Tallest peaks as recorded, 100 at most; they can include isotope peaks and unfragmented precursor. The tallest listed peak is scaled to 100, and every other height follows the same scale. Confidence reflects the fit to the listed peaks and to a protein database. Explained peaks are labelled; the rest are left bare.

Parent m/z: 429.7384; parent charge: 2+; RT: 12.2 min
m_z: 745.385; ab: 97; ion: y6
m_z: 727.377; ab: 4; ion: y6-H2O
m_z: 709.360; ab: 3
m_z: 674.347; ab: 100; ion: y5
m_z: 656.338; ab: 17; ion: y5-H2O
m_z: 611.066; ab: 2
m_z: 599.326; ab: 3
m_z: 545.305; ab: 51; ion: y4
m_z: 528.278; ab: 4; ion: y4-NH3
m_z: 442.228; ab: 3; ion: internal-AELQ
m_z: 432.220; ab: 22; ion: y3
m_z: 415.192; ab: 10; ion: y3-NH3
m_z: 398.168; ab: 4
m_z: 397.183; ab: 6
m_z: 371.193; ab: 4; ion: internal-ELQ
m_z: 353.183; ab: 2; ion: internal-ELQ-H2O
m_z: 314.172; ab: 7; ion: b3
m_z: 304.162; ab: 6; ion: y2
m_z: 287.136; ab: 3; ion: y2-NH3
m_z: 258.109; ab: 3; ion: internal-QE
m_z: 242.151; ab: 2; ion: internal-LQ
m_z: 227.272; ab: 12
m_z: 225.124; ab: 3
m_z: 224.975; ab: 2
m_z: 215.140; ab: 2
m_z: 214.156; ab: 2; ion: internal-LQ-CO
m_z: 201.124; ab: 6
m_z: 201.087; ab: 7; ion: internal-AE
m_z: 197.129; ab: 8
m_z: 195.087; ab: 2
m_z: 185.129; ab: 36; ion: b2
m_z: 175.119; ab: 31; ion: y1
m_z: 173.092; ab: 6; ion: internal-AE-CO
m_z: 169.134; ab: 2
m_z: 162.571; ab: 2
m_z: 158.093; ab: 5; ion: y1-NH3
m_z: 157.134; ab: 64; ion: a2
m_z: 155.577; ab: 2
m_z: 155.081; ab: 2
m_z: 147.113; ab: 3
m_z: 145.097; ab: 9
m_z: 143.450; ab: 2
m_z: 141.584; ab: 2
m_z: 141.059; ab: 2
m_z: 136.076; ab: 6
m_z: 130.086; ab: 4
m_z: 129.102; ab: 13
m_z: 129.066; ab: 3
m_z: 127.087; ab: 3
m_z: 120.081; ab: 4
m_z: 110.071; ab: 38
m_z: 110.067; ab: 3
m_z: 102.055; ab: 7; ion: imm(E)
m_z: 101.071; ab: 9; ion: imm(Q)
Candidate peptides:
1) LAELQER 98%
Modifications: none
Calculated mass: 857.4607 Da
Intensity explained: 76%
Bond coverage: 6 of 6
Order not shown by the fragments: none

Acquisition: The protease here was trypsin. Fragmentation = HCD.